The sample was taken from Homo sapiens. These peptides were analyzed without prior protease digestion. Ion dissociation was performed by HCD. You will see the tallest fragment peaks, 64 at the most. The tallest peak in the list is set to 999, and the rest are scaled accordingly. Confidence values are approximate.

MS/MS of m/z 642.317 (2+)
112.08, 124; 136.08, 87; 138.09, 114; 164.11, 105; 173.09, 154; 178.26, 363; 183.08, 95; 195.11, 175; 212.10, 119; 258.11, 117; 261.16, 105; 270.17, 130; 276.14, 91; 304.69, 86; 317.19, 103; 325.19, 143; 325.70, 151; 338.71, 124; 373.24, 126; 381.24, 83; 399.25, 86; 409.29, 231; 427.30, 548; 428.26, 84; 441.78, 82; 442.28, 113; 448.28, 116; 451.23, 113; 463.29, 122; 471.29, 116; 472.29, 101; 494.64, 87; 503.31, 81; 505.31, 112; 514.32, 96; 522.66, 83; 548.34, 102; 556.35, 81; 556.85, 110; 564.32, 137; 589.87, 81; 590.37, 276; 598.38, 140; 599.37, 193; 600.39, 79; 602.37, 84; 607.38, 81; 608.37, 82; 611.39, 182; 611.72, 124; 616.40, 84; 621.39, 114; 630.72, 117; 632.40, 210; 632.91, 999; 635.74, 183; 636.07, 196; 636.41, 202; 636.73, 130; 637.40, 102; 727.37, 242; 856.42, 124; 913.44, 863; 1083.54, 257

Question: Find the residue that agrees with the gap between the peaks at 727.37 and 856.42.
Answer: That is a gap of 129.05, so it matches glutamate (E) (residue mass 129.04).

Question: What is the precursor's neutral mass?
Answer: M = (m/z − 1.00728) × 2 = 1282.619 Da.

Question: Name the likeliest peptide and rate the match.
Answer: EAGLGEYLFER 99%

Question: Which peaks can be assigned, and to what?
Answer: y3 = 451.23, y4 = 564.32, y5 = 727.37, y6 = 856.42, y7 = 913.44, y9 = 1083.54, b3 = 258.11, b2-H2O = 183.08, a2 = 173.09, Y immonium = 136.08

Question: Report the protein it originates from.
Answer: Ferritin light chain (FTL, P02792), residues 159 to 169.

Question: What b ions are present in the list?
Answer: b3.

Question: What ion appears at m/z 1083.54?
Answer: The identity of the m/z 1083.54 peak is y9: the last 9 residues (GLGEYLFER), charge 1+.